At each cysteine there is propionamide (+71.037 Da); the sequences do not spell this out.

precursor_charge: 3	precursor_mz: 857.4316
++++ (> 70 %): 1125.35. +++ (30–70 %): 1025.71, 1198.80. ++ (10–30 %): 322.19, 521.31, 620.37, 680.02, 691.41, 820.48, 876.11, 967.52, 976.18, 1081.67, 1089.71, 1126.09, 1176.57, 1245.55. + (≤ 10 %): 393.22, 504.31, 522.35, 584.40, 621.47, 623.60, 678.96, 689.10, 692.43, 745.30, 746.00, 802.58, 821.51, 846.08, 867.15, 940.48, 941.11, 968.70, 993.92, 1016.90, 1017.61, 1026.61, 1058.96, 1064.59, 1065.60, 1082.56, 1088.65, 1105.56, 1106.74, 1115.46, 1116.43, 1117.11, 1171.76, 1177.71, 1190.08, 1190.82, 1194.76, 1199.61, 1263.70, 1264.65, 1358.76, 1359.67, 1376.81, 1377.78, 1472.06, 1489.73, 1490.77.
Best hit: VELLENEDYASLLNFEAVQAFR
Match probability: 0.99
Competing matches: nothing close
Modified residues: none; Precursor error: +1.1 ppm; Matched intensity: 82%; Bond coverage: 15 of 21; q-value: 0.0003; Protein's organism: Clostridioides difficile
Peak annotations: y2 = 322.19, y3 = 393.22, y4-NH3 = 504.31, y4 = 521.31, y4 M+1 = 522.35, b5 = 584.40, y5 = 620.37, y5 M+1 = 621.47, b12-H2O^2 = 680.02, y6 = 691.41, y6 M+1 = 692.43, b13^2 = 745.30, y7 = 820.48, y7 M+1 = 821.51, b15-H2O^2 = 867.15, b15^2 = 876.11, b16^2 = 940.48, y8 = 967.52, y8 M+1 = 968.70, b17^2 = 976.18, y17^2 = 993.92, b18^2 = 1025.71, y9-NH3 = 1064.59, y9-NH3 M+1 = 1065.60, y9 = 1081.67, y9 M+1 = 1082.56, b19^2 = 1089.71, b9 = 1105.56, b20^2 = 1125.35, y20^2 = 1171.76, b10 = 1176.57, y10 = 1194.76, b21^2 = 1198.80, b11-H2O = 1245.55, b11 = 1263.70, b11 M+1 = 1264.65, b12-H2O = 1358.76, b12 or y12-H2O = 1376.81, b13 = 1489.73, b13 M+1 = 1490.77

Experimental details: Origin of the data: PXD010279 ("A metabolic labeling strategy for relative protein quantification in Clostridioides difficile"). The sample under study is from Clostridioides difficile 630. Experimental condition: strain: 630Δerm; material: cells; extract: cytosolic protein fraction; medium: brain heart infusion (BHI) complex medium; time: late exponential phase; internal standard: 15N-labelled cells grown on 15N-CDCM. Digestion protease: trypsin. Peptides were fragmented with CID and the spectra were recorded on LTQ Orbitrap Velos. Fragment tolerance: 0.5 m/z.